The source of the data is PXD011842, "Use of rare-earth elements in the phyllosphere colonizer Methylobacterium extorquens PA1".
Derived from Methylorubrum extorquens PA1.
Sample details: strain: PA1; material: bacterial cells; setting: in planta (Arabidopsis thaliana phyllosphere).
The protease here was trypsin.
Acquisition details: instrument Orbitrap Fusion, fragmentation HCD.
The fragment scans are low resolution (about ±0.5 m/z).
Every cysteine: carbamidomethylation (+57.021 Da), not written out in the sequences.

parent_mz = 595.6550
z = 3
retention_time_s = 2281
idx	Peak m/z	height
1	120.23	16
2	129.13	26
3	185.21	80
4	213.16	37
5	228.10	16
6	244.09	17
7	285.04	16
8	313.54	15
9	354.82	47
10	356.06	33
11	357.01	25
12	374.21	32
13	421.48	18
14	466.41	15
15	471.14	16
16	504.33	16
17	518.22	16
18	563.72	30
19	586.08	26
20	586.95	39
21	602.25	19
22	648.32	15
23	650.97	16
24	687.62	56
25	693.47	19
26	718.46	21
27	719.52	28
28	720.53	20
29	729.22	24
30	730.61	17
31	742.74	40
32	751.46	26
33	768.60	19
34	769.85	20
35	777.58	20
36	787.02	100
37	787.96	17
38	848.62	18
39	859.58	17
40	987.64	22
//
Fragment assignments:
| m/z | ion |
|---|---|
| 787.02 | y14++ |
| 185.21 | a2 |
| 687.62 | y12++ |
| 213.16 | b2 |
| 374.21 | y3 |
| 751.46 | y13++ |
| 129.13 | y1-H2O |
| 987.64 | y8 |
| 602.25 | y5 |
| 859.58 | y7 |
| 730.61 | y6 |
Rank 1: LVAQGDLTQEQLDARK
ID confidence: very strong
Mods: none
Calculated monoisotopic mass: 1783.9428 Da
Error: +0.2 ppm
Bond coverage: 8 of 15
Measured neutral mass: 1783.943 Da
Residues the ladder does not order: L1-V2, G5-T8, L12-D13, A14-K16